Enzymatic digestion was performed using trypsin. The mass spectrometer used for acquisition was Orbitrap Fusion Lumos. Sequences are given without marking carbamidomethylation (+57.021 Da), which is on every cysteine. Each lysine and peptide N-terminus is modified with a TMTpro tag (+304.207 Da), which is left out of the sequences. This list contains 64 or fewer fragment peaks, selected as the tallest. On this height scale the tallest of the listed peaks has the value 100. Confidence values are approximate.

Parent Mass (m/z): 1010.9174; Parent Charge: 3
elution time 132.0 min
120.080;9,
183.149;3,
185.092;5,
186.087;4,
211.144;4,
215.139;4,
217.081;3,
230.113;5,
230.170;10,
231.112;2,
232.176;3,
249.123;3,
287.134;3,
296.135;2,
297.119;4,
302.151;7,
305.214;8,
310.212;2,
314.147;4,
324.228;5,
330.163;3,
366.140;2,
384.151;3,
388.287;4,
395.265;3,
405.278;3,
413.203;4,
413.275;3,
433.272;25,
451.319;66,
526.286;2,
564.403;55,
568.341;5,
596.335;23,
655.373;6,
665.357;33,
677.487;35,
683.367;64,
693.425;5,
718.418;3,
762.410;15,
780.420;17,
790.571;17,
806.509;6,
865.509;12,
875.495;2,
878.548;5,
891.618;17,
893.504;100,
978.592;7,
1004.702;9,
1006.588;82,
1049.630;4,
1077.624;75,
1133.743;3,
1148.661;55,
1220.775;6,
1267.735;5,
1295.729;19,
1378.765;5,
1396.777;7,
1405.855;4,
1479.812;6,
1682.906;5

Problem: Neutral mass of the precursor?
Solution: Neutral mass = 3 × (m/z − 1.00728) = 3029.730 Da.

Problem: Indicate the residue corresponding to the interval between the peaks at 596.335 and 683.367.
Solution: Measured gap 87.032 versus residue mass 87.032: a match to serine (S).

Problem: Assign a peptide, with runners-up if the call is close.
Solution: QYSPLLAAFTTQGQSELTLLLK, 0.99

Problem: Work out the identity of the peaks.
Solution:
mz,ion
120.080,F immonium
183.149,int. PL-CO
185.092,int. SP
186.087,int. QG
211.144,int. PL
215.139,int. LT
217.081,int. SE
230.113,int. TQ
231.112,int. FT-H2O
249.123,int. FT
287.134,int. TQG
305.214,whole tag
314.147,int. QGQ
324.228,int. PLL
330.163,int. SEL
395.265,int. PLLA
405.278,a(1)
433.272,b(1)
451.319,y(1)
564.403,y(2)
568.341,a(2)
596.335,b(2)
655.373,a(3)
665.357,b(3)-H2O
677.487,y(3)
683.367,b(3)
762.410,b(4)-H2O
780.420,b(4)
790.571,y(4)
865.509,a(5)
875.495,b(5)-H2O
891.618,y(5)
893.504,b(5)
978.592,a(6)
1004.702,y(6)
1006.588,b(6)
1049.630,a(7)
1077.624,b(7)
1133.743,y(7)
1148.661,b(8)
1220.775,y(8)
1267.735,a(9)
1295.729,b(9)
1378.765,b(10)-H2O
1396.777,b(10)
1405.855,y(10)
1479.812,b(11)-H2O
1682.906,b(13)

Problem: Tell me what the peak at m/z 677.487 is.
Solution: The ion at m/z 677.487 is y(3), corresponding to the last 3 residues (LLK), charge 1+.

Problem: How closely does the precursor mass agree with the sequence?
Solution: The calculated m/z is 1010.9172, so the error is +0.2 ppm.